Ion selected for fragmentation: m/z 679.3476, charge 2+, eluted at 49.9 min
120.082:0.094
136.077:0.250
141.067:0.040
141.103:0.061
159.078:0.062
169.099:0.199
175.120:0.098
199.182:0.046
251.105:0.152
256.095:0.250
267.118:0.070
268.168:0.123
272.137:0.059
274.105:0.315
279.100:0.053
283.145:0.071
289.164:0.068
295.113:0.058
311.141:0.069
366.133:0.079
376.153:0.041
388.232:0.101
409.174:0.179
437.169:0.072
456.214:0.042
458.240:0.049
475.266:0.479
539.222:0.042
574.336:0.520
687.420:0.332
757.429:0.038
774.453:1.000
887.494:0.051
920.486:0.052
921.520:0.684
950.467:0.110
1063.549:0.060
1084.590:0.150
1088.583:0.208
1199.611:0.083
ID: ASDYFSLVSVNR (prob. 99%)
Theoretical neutral mass: 1356.6674 Da
Precursor mass error: +9.8 ppm
Share of listed intensity explained: 82%
Bond coverage: 10 of 11
Species: Homo sapiens
Order not fixed by the main ion series: A1-S2
Peak identities: 774.453 y7 | 921.520 y8 | 574.336 y5 | 475.266 y4 | 687.420 y6 | 274.105 b3 | 136.077 imm Y | 256.095 b3-H2O | 409.174 a4 | 251.105 internal DY-CO | 1084.590 y9 | 388.232 y3 | 175.120 y1 | 120.082 imm F | 1199.611 y10 | 366.133 internal SDY | 437.169 b4 | 283.145 internal YF-CO | 311.141 internal YF | 289.164 y2 | 159.078 b2 | 272.137 y2-NH3 | 279.100 internal DY | 458.240 y4-NH3 | 141.067 b2-H2O | 757.429 y7-NH3

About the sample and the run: The sample under study is from Homo sapiens. Fragmentation: HCD.